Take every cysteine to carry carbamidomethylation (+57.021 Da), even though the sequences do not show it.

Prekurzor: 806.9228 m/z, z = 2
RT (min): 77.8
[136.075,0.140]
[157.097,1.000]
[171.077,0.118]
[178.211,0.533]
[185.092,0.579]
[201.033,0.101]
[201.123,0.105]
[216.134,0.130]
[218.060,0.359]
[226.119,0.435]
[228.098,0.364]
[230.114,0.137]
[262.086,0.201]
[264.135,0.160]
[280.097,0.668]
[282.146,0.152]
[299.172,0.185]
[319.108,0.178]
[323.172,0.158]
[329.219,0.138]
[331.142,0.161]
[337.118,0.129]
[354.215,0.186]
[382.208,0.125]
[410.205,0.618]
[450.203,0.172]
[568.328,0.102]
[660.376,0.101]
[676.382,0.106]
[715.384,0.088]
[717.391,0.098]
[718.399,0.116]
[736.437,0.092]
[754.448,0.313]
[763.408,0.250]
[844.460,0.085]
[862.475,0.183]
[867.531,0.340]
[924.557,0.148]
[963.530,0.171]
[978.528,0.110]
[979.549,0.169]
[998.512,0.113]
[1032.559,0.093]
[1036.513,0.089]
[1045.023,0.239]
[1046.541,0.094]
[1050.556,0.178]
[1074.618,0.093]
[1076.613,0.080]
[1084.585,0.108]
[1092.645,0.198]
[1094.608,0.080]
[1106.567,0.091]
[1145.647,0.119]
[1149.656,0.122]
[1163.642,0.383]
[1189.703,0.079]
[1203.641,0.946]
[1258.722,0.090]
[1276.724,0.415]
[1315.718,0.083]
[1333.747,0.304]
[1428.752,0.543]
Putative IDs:
* SPPQPQKVTSLLGCT - almost certain, 99%
Modified residues: only the fixed ones
Chemical formula: C69H117N19O23S
Matched intensity: 66%
Observed mass: 1611.831 Da
Peak identities:
- a2, 157.097
- y11, 1203.641
- y2, 280.097
- b4, 410.205
- b2, 185.092
- y13, 1428.752
- int PQ, 226.119
- b12, 1276.724
- b11, 1163.642
- int GC, 218.060
- b13, 1333.747
- b7, 763.408
- y2-H2O, 262.086
- int PQK, 354.215
- b8, 862.475
- y3-H2O, 319.108
- b10, 1050.556
- y4, 450.203
- b9, 963.530
- int LGC, 331.142
- b3-H2O, 264.135
- int PPQ, 323.172
- b3, 282.146
- int KVT, 329.219
- y3, 337.118
- b7++, 382.208
- y9, 978.528
- int PPQPQK, 676.382
- int VT, 201.123
- b10-H2O, 1032.559
- b12-H2O, 1258.722
- b8-H2O, 844.460

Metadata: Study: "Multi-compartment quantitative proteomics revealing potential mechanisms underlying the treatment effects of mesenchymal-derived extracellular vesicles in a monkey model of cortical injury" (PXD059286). The biological material was derived from Macaca mulatta. Sample details: material: depleted plasma; health: cortical injury of primary motor cortex; time: 14 days after injury (before second infusion). Enzymatic digestion was performed using trypsin. MS/MS on Orbitrap Fusion Lumos, fragmentation by HCD.